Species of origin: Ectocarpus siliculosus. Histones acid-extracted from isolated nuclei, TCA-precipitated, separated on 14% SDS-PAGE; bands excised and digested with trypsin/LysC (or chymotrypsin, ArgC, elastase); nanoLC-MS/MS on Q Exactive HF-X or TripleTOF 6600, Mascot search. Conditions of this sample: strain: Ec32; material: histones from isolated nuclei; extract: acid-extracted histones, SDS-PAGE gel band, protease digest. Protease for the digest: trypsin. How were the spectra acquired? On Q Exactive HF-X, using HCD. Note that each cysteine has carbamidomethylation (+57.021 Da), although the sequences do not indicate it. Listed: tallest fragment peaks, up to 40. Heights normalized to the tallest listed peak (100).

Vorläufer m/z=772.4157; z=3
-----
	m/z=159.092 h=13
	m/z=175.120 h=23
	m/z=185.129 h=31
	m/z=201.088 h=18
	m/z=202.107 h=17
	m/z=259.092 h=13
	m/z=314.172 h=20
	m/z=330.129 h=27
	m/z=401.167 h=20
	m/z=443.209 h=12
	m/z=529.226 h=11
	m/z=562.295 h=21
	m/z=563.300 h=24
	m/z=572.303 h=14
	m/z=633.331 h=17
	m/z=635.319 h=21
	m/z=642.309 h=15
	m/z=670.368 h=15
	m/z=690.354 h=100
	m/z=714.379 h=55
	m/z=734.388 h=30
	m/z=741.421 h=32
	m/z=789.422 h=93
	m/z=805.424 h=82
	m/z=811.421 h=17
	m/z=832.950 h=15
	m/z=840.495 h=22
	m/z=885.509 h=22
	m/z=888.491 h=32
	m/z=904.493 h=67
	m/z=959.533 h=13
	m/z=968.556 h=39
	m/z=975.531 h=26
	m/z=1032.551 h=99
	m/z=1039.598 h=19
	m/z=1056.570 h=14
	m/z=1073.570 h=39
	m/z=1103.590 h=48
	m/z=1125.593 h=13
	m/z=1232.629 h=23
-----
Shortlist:
- KGVASVTQ[+0.9840]IGNSVNAVVGATTANR [0.75]
- KGVASVTQIGN[+0.9840]SVNAVVGATTANR [0.05]
- none of these [0.20]
Interpreted peaks (first sequence): y1 (175.120); y5 (562.295); y6 (633.331); y7 (690.354); y8 (789.422); y9 (888.491); y10 (959.533); y11 (1073.570); b9 (885.509); b11 (1056.570); b12^2+ (572.303); b15^2+ (714.379); b12-H2O (1125.593); b12-H2O^2+ (563.300); b18-H2O^2+ (832.950)